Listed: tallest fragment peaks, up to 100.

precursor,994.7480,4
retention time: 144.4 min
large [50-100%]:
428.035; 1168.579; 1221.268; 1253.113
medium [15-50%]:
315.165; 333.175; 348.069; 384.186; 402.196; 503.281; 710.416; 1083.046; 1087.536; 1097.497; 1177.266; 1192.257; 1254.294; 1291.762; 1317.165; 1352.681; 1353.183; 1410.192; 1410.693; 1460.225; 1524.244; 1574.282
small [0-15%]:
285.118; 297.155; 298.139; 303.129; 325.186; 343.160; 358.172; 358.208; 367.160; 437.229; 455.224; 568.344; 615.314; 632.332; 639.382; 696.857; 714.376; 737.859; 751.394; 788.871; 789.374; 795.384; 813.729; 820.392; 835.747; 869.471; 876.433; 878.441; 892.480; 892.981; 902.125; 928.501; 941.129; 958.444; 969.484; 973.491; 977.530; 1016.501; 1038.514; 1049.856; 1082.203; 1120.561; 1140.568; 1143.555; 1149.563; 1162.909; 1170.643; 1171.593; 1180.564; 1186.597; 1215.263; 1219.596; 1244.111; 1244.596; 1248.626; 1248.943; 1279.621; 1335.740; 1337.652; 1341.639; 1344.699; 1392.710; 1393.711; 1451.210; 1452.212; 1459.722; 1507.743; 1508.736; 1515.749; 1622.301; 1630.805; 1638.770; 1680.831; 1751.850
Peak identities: 297.155 b3-H2O | 298.139 b3-NH3 | 303.129 internal SAGS | 315.165 b3 | 333.175 y3 | 343.160 internal NVE | 358.172 internal GSVN | 384.186 b4-H2O | 402.196 b4 | 455.224 b5-H2O | 503.281 y5 | 696.857 y12++ | 795.384 y7 | 835.747 y22+++ | 876.433 y15++ | 878.441 y23+++ | 902.125 y24+++ | 969.484 y17++ | 973.491 y26+++ | 1016.501 y27+++ | 1083.046 y19++ | 1087.536 y29+++ | 1120.561 y30+++ | 1140.568 y20++ | 1149.563 y31+++ | 1168.579 y32+++ | 1192.257 y33+++ | 1215.263 b34+++ | 1221.268 y34+++ | 1244.111 y22-H2O++ | 1244.596 y22-NH3++ | 1253.113 y22++ | 1254.294 y35+++ | 1317.165 y23++ | 1352.681 y24++ | 1353.183 y24++ 13C | 1392.710 y12 | 1393.711 y12 13C | 1410.192 y25++ | 1410.693 y25++ 13C | 1451.210 y26-NH3++ | 1459.722 y26++ | 1460.225 y26++ 13C | 1507.743 y13 | 1508.736 y13 13C | 1515.749 y27-NH3++ | 1524.244 y27++ | 1622.301 y29-NH3++ | 1630.805 y29++ | 1638.770 y14 | 1751.850 y15
Peptide call: SQVSAGSVNVEVDAKPQDNLSVIMDEIRAQYEGIADK
Confidence: 99%
Modified residues: none
Precursor mass error: +2.5 ppm
Bonds covered: 23 of 36
Protein match: Keratin 97 (LOC115578798, A0A671TRP5)
Protein positions: 214-250
Precursor neutral mass: 3974.963 Da
Residues the ladder does not order: S1-Q2, N9-V10, P16-Q17, N19-L20, S21-V22, E26-Q30, Y31-E32, G33-I34, A35-K37

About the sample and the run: The material is from Sparus aurata. Proteolysis was carried out with trypsin. Instrument | Q Exactive.